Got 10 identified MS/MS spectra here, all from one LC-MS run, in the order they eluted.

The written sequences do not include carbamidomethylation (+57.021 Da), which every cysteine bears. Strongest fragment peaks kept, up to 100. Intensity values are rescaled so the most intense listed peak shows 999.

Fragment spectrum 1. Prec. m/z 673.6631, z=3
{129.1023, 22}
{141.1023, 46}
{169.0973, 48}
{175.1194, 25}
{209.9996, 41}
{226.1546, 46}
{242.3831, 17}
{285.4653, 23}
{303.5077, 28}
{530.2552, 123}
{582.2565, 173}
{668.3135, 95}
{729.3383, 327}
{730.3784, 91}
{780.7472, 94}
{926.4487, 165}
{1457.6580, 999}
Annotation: 175.1194 is y1 +R | 530.2552 is y4 +PEE | 730.3784 is y6 +VT | 1457.6580 is y13 | 729.3383 is y13 2+ | 169.0973 is b2 +AP | 141.1023 is a2 | 226.1546 is PK internal
Call: APPAPKPGQSDQDVTPEER [probable]
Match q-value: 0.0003

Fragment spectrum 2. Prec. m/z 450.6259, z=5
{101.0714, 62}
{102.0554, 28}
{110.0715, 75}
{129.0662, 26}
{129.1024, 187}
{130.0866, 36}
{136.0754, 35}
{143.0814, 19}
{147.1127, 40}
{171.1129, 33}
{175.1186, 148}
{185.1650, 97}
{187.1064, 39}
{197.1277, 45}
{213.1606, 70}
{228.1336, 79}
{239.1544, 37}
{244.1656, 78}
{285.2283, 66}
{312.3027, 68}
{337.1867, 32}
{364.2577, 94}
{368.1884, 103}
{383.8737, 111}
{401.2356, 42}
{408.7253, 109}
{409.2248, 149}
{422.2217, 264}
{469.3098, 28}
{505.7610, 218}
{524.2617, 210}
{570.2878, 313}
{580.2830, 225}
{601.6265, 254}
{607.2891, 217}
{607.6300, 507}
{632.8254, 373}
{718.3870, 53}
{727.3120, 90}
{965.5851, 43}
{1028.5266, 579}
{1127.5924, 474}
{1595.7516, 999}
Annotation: 175.1186 is y1 +R | 408.7253 is y6 2+ | 1028.5266 is y8 +PD | 1127.5924 is y9 +V | 632.8254 is y10 2+ +H | 422.2217 is y10 3+ | 1595.7516 is y13 +SED | 570.2878 is y14 3+ +L | 505.7610 is y8-H2O 2+ | 171.1129 is AV internal | 197.1277 is VP internal | 228.1336 is VQ internal | 101.0714 is immonium Q | 102.0554 is immonium E | 110.0715 is immonium H
Call: GGQAVQLSEDHVPDREAERR [probable]
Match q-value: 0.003

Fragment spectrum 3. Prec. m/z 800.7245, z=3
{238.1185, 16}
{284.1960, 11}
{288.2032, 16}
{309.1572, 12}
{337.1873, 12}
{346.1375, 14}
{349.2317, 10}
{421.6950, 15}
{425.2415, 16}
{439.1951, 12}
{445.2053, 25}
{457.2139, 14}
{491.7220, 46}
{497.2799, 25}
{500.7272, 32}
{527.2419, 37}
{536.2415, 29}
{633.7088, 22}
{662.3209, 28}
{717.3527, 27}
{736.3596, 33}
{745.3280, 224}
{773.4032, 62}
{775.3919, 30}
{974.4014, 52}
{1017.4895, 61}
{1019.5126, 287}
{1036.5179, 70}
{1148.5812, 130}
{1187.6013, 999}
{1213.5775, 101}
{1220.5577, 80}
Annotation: 775.3919 is y6 | 1019.5126 is y8 +PF | 1187.6013 is y10 +PA | 745.3280 is b7 | 421.6950 is b8 2+ +P | 457.2139 is b9 2+ +A | 500.7272 is b10 2+ +S | 536.2415 is b11 2+ +A | 1213.5775 is b13 +AA | 491.7220 is b10-H2O 2+ | 527.2419 is b11-H2O 2+ | 337.1873 is APAP internal
Call: MRDEAAAPASAAAPAPFLTEEQR [probable]
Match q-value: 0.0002

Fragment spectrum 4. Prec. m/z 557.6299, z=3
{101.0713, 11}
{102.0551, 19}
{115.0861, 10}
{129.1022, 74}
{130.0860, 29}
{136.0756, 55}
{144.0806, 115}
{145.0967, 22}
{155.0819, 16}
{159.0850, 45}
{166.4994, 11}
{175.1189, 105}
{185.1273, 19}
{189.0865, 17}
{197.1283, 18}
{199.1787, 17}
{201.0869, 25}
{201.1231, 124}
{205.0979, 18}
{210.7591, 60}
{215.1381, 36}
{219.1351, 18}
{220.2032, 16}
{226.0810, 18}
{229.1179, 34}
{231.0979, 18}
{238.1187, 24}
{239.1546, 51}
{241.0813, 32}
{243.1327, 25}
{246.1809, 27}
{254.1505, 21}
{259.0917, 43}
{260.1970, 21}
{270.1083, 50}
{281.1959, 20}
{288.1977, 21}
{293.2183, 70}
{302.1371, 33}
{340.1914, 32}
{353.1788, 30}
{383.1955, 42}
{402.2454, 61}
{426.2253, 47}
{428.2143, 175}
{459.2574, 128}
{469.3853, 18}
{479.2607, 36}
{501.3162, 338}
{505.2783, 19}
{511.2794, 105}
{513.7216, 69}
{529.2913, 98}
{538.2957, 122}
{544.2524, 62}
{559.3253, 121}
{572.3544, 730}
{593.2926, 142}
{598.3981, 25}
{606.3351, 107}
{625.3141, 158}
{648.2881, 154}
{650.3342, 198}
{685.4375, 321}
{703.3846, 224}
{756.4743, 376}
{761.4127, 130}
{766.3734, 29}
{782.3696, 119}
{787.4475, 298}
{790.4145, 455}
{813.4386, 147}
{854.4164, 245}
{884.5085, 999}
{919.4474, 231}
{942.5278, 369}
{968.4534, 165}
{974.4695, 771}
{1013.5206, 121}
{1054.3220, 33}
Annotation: 175.1189 is y1 +R | 288.1977 is y2 +L | 402.2454 is y3 +N | 501.3162 is y4 +V | 572.3544 is y5 +A | 685.4375 is y6 +I | 756.4743 is y7 +A | 942.5278 is y9 +GE | 302.1371 is b3 +TAE | 544.2524 is b5 +EL | 155.0819 is b2-H2O | 145.0967 is a2 | 428.2143 is ELGQ internal | 101.0713 is immonium Q | 102.0551 is immonium E
Call: TAEELGQGEAIAVNLR [confident]
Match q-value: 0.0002

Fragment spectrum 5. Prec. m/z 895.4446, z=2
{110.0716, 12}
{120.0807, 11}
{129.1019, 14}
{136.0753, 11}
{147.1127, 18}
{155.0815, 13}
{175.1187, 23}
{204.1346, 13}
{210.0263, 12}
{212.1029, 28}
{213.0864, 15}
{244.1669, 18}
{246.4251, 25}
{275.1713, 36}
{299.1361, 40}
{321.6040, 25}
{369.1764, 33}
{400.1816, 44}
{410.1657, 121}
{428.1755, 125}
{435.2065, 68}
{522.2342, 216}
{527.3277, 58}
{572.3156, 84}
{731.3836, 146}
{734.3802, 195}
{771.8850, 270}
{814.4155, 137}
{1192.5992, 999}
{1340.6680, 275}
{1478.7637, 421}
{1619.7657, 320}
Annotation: 147.1127 is y1 +K | 204.1346 is y2 +G | 275.1713 is y3 +A | 435.2065 is y4 +C | 522.2342 is y5 +S | 734.3802 is y7 +LV | 1192.5992 is y11 | 1619.7657 is y16 | 129.1019 is y1-H2O | 155.0815 is PG internal | 212.1029 is PGG internal | 213.0864 is PD internal | 299.1361 is PGGS internal | 428.1755 is PGGSE internal | 120.0807 is immonium F
Call: AVPGGSEPDFVLVSCAGK [probable]
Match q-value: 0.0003

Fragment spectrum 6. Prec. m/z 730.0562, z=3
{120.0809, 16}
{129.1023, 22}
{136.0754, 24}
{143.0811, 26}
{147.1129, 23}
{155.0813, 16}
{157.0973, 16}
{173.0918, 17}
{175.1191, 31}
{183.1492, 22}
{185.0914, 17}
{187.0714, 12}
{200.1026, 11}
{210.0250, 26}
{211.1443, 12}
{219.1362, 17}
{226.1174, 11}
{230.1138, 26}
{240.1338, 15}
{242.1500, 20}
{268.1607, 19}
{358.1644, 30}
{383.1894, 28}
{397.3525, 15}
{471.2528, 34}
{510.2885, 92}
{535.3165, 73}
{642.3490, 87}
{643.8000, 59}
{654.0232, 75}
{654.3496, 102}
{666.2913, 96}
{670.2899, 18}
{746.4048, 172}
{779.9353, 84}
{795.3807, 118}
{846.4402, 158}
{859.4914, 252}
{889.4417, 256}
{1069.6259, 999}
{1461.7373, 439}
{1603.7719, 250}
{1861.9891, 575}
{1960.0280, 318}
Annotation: 147.1129 is y1 +K | 746.4048 is y7 | 859.4914 is y8 +L | 1069.6259 is y10 +PL | 535.3165 is y10 2+ | 1861.9891 is y17 | 143.0811 is b2 +AA | 230.1138 is b3 +S | 129.1023 is y1-H2O | 779.9353 is y14-H2O 2+ | 155.0813 is PG internal | 157.0973 is SP-CO internal | 173.0918 is AT internal | 183.1492 is PL-CO internal | 185.0914 is SP internal | 187.0714 is GE internal | 200.1026 is QA internal | 211.1443 is PL internal | 242.1500 is LQ internal
Call: AASPGLDELQHPLLGEQATLK [probable]
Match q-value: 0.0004

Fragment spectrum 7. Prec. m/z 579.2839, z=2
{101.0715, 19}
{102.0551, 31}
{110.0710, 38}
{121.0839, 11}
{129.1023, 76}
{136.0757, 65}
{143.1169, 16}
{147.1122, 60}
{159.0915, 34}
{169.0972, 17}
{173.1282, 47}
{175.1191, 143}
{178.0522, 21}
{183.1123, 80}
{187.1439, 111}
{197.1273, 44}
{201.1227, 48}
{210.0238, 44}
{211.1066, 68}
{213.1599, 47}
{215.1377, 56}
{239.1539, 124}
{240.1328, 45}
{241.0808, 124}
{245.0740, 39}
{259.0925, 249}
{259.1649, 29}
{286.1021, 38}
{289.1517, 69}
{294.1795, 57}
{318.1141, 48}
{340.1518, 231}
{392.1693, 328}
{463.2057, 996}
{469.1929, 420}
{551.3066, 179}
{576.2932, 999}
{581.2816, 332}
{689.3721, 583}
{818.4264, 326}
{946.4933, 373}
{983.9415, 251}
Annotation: 175.1191 is y1 +R | 392.1693 is y3 +GC | 463.2057 is y4 +A | 576.2932 is y5 +I | 689.3721 is y6 +L | 818.4264 is y7 +E | 211.1066 is b2 +[-17.0265]-QV | 340.1518 is b3 +E | 469.1929 is b4 +E | 183.1123 is a2 | 241.0808 is EE-H2O internal | 259.0925 is EE internal | 101.0715 is immonium Q | 102.0551 is immonium E
Call: [-17.0265]-QVEELIAGCR [confident]
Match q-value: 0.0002

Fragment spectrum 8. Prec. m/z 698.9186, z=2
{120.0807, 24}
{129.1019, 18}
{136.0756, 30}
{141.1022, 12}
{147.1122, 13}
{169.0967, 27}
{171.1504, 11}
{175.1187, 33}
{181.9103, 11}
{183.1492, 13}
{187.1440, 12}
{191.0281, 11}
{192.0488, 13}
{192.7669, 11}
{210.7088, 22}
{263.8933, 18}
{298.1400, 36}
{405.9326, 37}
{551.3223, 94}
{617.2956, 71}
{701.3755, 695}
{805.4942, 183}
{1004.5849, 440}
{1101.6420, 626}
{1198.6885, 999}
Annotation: 175.1187 is y1 +R | 805.4942 is y7 | 1004.5849 is y9 +AQ | 1101.6420 is y10 +P | 551.3223 is y10 2+ | 1198.6885 is y11 +P | 171.1504 is a2 | 141.1022 is PA-CO internal | 169.0967 is PA internal | 120.0807 is immonium F
Call: VVPPAQLLVFSAR [probable]
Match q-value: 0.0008

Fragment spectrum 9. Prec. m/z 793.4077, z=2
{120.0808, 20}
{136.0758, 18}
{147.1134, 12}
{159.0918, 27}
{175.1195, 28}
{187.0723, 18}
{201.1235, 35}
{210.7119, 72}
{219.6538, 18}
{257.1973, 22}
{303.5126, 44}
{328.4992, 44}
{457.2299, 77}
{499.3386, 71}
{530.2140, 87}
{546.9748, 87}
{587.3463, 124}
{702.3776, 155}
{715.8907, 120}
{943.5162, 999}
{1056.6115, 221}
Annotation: 175.1195 is y1 +R | 587.3463 is y5 | 702.3776 is y6 +D | 943.5162 is y9 +GAI | 1056.6115 is y10 +L | 530.2140 is b5 | 201.1235 is a2 | 187.0723 is DA internal | 457.2299 is IDEV internal
Call: LDADDLGAIDEVLAR [probable]
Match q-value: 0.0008

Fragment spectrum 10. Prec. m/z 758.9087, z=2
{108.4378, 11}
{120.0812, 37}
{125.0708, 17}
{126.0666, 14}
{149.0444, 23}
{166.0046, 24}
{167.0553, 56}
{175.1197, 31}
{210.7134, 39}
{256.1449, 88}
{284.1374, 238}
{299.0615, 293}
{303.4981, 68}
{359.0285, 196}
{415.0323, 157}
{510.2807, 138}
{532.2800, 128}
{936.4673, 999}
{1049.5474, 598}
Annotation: 175.1197 is y1 +R | 532.2800 is y4 +TQQ | 936.4673 is y7 +FAW | 1049.5474 is y8 +I | 256.1449 is PW-CO internal | 284.1374 is PW internal | 120.0812 is immonium F
Call: AIPWIFAWTQQR [probable]
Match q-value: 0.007

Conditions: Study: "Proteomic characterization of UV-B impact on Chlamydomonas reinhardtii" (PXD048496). The sample was prepared from Chlamydomonas reinhardtii. Conditions of this sample: material: cells, membrane-enriched pellet; treatment: UV-B; time: 16 h; medium: High Salt Medium. The enzyme used for digestion was trypsin. The instrument used was Q Exactive HF.